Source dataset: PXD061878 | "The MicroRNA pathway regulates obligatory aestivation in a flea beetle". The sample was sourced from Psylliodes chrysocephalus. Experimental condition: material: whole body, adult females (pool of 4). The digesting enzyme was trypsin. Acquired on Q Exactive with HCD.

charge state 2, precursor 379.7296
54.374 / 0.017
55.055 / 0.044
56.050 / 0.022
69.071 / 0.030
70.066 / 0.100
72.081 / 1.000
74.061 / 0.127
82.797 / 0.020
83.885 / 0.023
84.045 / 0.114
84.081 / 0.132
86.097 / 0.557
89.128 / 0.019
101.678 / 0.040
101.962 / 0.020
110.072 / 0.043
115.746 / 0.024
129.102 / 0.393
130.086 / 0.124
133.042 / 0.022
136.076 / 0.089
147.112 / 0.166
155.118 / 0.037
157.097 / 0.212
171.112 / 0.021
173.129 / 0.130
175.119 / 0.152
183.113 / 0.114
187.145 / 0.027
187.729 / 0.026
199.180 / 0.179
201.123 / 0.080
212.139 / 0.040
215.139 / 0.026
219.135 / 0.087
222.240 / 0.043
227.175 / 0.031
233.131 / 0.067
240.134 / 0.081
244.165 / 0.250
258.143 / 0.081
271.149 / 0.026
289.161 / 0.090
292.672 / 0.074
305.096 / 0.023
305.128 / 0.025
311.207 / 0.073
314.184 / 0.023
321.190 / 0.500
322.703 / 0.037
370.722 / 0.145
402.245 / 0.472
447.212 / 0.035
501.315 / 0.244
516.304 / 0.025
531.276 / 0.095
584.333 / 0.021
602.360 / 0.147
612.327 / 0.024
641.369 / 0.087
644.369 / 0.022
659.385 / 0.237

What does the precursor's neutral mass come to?
It comes to 757.445 Da, via (m/z − 1.00728) × 2.

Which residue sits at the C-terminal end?
Arginine, symbol R.

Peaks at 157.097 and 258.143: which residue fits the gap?
It works out to 101.046, which fits threonine (T) (residue mass 101.048).

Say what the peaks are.
y1 +R (175.12); y2 +N (289.16); y3 +I (402.25); y4 +V (501.32); y5 +T (602.36); y6 +G (659.39); b2 +VG (157.10); b3 +T (258.14); b6 +VIN (584.33); y2-H2O (271.15); y6-H2O (641.37); y6-H2O++ (321.19); b3-H2O (240.13); a2 (129.10); precursor-H2O++ (370.72); internal-TV-CO (173.13); internal-TV-H2O (183.11); internal-TV (201.12); immonium V (72.08); immonium T (74.06); immonium L/I (86.10)

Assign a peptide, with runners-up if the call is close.
VGTVINR
Estimated probability: 99%

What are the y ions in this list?
y1, y2, y3, y4, y5 and y6.

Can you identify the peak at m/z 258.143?
You are looking at b3 at m/z 258.143, which corresponds to the first 3 residues (VGT), charge 1+.

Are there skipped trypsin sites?
No, none.

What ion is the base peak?
Peak m/z 72.081 -> immonium V: the immonium ion of valine.